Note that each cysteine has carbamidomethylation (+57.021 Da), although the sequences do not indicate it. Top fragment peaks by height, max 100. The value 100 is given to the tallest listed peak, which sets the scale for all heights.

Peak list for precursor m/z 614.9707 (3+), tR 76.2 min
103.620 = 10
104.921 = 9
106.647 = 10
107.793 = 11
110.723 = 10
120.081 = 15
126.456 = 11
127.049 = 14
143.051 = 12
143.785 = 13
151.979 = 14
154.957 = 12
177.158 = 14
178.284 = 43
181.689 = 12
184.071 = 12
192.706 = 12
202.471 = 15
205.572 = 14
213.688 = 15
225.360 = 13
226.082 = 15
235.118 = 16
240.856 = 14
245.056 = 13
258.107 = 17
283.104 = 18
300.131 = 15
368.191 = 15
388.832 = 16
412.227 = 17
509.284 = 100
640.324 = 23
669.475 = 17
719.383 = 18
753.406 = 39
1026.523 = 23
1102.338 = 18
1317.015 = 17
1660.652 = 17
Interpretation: GNQLQEFAAMLMPHQK (0.90)
Modified residues: none
Chemical formula: C80H127N23O23S2
Monoisotopic mass: 1841.8917 Da
Source protein: COP9 signalosome complex subunit 4 (COPS4, Q9BT78)
Protein positions: 275-290
Identified fragments: y4 (509.28); y6 (753.41); y5 (640.32); y9 (1026.52); b3-NH3 (283.10); y3 (412.23); immonium F (120.08); b3 (300.13)

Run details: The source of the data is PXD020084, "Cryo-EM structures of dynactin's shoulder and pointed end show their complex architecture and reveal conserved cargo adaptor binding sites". The sample is from Homo sapiens. Experimental condition: run type: fraction series; material: purified dynactin complex from brain; treatment: BS3 crosslinking; dose: 1.5 mM BS3; time: 2 hours crosslinking at 4 °C; extract: strong cation exchange crosslink enrichment; fraction: SCX fractions 16-17. Cleavage enzyme: trypsin. MS instrument: Orbitrap Fusion Lumos.